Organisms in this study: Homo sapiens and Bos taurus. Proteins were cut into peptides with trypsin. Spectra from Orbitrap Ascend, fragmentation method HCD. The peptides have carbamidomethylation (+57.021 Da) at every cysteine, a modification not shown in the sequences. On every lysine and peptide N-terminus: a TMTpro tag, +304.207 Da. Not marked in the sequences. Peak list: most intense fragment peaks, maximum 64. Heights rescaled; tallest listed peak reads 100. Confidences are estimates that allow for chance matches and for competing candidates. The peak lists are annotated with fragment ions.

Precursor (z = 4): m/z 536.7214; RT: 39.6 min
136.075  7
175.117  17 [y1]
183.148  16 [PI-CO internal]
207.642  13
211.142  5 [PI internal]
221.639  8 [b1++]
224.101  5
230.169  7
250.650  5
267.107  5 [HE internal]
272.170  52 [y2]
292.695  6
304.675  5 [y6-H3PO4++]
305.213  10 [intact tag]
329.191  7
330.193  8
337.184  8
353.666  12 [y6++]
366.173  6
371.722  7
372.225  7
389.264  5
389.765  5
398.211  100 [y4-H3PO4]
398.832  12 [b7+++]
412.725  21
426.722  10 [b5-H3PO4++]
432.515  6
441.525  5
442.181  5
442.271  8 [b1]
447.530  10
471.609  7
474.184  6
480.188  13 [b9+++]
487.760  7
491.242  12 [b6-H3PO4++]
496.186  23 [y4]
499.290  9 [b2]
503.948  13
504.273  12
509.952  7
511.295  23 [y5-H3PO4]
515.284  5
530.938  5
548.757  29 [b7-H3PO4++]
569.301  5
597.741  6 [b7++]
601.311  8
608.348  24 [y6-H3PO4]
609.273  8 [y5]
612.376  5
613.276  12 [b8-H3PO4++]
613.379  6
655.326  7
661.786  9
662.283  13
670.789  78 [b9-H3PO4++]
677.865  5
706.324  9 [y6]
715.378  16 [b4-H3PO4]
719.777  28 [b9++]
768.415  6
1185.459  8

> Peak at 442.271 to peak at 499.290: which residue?
The two peaks differ by 57.019; this matches glycine (G), residue mass 57.021.

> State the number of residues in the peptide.
15 residues.

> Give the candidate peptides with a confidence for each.
HGS[+79.9663]FHEDEDPIGS[+79.9663]PR
Match probability: 99%

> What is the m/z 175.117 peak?
The annotation at m/z 175.117 is y1, which stands for the last residue (R), charge 1+.

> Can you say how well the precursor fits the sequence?
The theoretical m/z is 536.7256, which gives an error of -7.9 ppm.

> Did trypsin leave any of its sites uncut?
Count: 0.